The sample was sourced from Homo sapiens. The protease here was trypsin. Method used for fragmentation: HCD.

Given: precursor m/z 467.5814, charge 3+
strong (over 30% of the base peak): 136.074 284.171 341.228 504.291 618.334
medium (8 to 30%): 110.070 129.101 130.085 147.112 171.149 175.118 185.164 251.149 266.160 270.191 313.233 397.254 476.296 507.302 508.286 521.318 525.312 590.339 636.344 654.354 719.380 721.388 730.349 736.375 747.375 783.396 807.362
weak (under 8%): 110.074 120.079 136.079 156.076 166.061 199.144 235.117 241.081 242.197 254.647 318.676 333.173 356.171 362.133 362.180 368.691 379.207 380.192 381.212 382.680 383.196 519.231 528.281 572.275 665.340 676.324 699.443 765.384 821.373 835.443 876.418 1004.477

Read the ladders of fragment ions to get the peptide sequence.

The precursor at m/z 467.5814 with charge 3+ has a neutral mass of 1399.722 Da.

The y ions, taken from the C-terminus, build up from water plus a proton (19.018):
y1 147.112: +128.094 = K
y2 284.171: +137.059 = H
y3 397.254: +113.083 = L/I
y4 525.312: +128.058 = Q
y5 654.354: +129.042 = E
y6 783.396: +129.042 = E
How far from the last y ion to MH+? 617.33 = a stretch that the mass alone does not identify

From a start of one proton (1.007), the b ions read from the N-terminal end:
b2 270.191: +269.184 = maybe L/I + R; order not shown
b3 341.228: +71.037 = A
b4 504.291: +163.063 = Y
b5 618.334: +114.043 = N
b6 747.375: +129.041 = E
b7 876.418: +129.043 = E
b8 1004.477: +128.059 = Q
The gap from the last b ion to the whole peptide (MH+, less water) is 378.24, which corresponds to a stretch that the mass alone does not identify

That gives [gap 269.184]AYNEEQLHK; these steps do not settle the rest. L = Leu or Ile.

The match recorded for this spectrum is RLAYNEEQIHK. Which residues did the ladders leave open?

The gap of 269.184 is RL, calculated 269.185.
Total: 1399.721 Da calculated, 1399.722 Da from the precursor.

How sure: 0.99
Assignments:
110.070 → Imm-H
129.101 → y1-H2O
130.085 → y1-NH3
136.074 → Imm-Y
147.112 → y1
242.197 → a2
251.149 → int(IH)
254.647 → y4-NH3 2+
266.160 → y2-H2O
270.191 → b2
284.171 → y2
313.233 → a3
318.676 → y5-H2O 2+
341.228 → b3
379.207 → int(QIH)
383.196 → y6-H2O 2+
397.254 → y3
476.296 → a4
504.291 → b4
507.302 → y4-H2O
508.286 → y4-NH3
525.312 → y4
590.339 → a5
618.334 → b5
636.344 → y5-H2O
654.354 → y5
719.380 → a6
730.349 → b6-NH3
747.375 → b6
765.384 → y6-H2O
783.396 → y6
876.418 → b7
1004.477 → b8